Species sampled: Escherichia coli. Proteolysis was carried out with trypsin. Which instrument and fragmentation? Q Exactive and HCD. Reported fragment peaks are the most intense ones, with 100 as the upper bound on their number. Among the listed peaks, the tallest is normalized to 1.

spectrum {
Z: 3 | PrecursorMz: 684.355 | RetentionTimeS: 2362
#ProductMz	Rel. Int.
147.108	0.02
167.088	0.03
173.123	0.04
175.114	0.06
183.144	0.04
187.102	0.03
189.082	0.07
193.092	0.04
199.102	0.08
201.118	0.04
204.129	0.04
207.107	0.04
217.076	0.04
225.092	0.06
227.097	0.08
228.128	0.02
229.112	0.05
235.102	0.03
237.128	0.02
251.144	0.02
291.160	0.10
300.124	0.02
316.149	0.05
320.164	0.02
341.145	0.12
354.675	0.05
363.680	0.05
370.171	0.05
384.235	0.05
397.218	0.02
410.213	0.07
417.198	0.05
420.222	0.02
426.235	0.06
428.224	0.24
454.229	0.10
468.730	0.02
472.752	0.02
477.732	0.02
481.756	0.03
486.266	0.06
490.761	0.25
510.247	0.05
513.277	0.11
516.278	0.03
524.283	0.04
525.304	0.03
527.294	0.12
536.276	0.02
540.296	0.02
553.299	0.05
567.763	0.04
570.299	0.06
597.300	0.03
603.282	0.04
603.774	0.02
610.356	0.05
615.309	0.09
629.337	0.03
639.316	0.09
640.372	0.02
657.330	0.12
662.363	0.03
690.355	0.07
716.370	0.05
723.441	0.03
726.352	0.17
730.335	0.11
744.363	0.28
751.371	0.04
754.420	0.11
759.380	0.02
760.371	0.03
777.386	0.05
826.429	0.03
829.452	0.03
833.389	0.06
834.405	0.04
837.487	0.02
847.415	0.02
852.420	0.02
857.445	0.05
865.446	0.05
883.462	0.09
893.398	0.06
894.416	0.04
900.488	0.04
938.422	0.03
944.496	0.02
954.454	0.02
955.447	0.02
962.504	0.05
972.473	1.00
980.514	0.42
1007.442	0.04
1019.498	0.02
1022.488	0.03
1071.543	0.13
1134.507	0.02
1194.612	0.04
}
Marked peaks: 316.149 internal SLD, 320.164 b6-H2O^2, 341.145 internal PEN, 363.680 b7-H2O^2, 384.235 b3, 410.213 y4-H2O, 420.222 b8-H2O^2, 428.224 y4, 454.229 internal PENI, 477.732 b9-H2O^2, 481.756 y9-H2O^2, 490.761 y9^2, 513.277 b4, 527.294 y5, 536.276 b10^2, 540.296 y10^2, 553.299 internal PENIV, 570.299 b5, 629.337 a6, 639.316 b6-H2O, 640.372 y6, 657.330 b6, 690.355 internal PENIVH, 716.370 a7, 726.352 b7-H2O, 744.363 b7, 754.420 y7, 829.452 a8, 857.445 b8, 865.446 y8-H2O, 883.462 y8, 954.454 b9-H2O, 955.447 b9-NH3, 962.504 y9-H2O, 972.473 b9, 980.514 y9, 1071.543 b10, 1194.612 y11
Rank 1: (cam)-RGIEGSSLDVPENIVHSGK
Certainty: 70%
Other contenders: n/a